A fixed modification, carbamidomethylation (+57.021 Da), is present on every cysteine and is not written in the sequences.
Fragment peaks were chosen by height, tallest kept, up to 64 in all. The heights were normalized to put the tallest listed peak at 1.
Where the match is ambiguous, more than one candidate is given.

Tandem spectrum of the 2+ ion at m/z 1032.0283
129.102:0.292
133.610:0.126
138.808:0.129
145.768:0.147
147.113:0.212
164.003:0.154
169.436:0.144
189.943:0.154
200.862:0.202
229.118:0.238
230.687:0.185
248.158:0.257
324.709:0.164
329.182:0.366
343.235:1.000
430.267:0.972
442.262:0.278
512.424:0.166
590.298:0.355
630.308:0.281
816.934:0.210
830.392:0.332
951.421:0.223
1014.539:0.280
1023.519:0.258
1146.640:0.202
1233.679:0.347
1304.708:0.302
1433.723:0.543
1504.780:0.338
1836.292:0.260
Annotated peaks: 147.11 y1; 248.16 y2; 1146.64 y10; 1233.68 y11; 1304.71 y12; 1433.72 y13; 1504.78 y14; 816.93 y15(2+); 229.12 b2; 630.31 b6; 830.39 b8; 129.10 y1-18; 343.24 y3-18; 1023.52 precursor-17(2+); 329.18 int(KAE); 442.26 int(QVIT)
Putative peptide: VESDKAEASITQSEQVITK
Conf.: 99%
Mods: none; Formula: C86H147N23O35; Explained intensity: 60%; Protein's organism: Trichoplusia ni

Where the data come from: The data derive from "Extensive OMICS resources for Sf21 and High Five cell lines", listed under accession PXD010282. Organisms in this study: Spodoptera frugiperda and Trichoplusia ni. Experimental condition: strain: High Five; material: cells; extract: tryptic peptides, high pH reversed-phase prefractionated; method: MaxQuant Andromeda peak list, HCD FTMS. Protease: trypsin. Charge deconvolution was applied to those fragments whose charge was readable.